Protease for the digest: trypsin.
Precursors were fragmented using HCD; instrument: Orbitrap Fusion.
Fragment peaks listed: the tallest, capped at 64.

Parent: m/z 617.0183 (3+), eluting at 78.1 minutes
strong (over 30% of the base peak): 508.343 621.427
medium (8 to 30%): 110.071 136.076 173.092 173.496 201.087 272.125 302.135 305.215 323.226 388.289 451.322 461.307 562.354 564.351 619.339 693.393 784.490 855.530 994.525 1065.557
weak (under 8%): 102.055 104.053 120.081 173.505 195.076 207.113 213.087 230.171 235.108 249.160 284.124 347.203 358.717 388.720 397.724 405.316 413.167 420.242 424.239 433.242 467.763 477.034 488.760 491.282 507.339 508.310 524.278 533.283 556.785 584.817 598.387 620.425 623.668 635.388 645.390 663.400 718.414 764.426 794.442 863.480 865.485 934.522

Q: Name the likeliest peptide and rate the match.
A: MK[TMTpro]ETAEAYLGK[TMTpro], 0.99

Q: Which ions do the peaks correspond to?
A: 102.06 (E immonium) | 104.05 (M immonium) | 136.08 (Y immonium) | 173.09 (internal TA) | 201.09 (internal AE) | 207.11 (internal AY-CO) | 235.11 (internal AY) | 272.13 (internal AEA) | 284.12 (internal ETA-H2O) | 302.14 (internal ETA) | 305.22 (whole tag) | 347.20 (b3++) | 388.72 (b4-H2O++) | 397.72 (b4++) | 424.24 (b5-H2O++) | 433.24 (b5++) | 451.32 (y1) | 488.76 (b6-H2O++) | 508.34 (y2) | 524.28 (b7-H2O++) | 533.28 (b7++) | 562.35 (internal K[TMTpro]E) | 564.35 (b2) | 621.43 (y3) | 645.39 (internal K[TMTpro]ET-H2O) | 663.40 (internal K[TMTpro]ET) | 693.39 (b3) | 784.49 (y4) | 794.44 (b4) | 855.53 (y5) | 865.49 (b5) | 994.53 (b6) | 1065.56 (b7)

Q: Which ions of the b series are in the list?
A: b2, b3, b4, b5, b6 and b7.

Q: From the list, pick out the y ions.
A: y1, y2, y3, y4 and y5.

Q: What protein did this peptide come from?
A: Endoplasmic reticulum chaperone BiP (Hspa5, P20029), residues 154 to 164.